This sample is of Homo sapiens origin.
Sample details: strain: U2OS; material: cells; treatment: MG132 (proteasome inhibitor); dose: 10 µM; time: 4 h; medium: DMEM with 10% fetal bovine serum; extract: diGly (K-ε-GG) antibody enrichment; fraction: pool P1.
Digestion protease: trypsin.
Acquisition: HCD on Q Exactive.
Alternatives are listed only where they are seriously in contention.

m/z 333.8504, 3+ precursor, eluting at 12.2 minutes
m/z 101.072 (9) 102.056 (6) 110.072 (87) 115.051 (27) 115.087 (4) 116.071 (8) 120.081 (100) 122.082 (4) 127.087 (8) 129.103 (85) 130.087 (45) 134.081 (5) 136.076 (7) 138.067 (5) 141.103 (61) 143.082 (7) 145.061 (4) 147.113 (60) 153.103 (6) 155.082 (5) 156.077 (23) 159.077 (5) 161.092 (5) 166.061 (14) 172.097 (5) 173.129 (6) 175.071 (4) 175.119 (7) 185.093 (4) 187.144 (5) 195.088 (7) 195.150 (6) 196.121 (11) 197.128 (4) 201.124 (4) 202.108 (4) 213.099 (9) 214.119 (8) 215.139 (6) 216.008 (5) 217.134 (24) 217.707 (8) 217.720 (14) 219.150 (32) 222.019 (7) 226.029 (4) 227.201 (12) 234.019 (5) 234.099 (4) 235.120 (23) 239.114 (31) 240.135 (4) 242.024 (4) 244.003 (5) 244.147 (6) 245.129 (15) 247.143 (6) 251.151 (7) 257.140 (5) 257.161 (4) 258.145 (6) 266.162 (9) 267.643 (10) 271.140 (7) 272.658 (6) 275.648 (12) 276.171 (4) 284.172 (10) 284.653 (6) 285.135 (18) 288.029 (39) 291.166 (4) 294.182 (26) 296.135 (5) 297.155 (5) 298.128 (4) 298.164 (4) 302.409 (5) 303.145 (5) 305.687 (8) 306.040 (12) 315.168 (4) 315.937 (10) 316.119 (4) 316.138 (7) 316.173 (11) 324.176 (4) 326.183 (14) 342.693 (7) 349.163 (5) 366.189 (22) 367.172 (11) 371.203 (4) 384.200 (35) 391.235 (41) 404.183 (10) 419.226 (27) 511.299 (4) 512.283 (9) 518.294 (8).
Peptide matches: {"HTGAK(+114.04)PFK": "99%"}
PTMs: a diglycine remnant of ubiquitin on K5
Elemental formula: C45H70N14O12
Precursor mass error: -0.4 ppm
Share of listed intensity explained: 38%
Backbone bonds with an ion: 6 of 7
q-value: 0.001
Order not fixed by the main ion series: H1-T2
Assignments: imm(H) = 110.072; imm(F) = 120.081; y1-H2O = 129.103; y1-NH3 = 130.087; y1 = 147.113; y3^2+ = 196.121; b2 = 239.114; y2-H2O = 276.171; y2 = 294.182; b3 = 296.135; b4-H2O = 349.163; b4 = 367.172; int(GAK(+114.04)) = 371.203; y3 = 391.235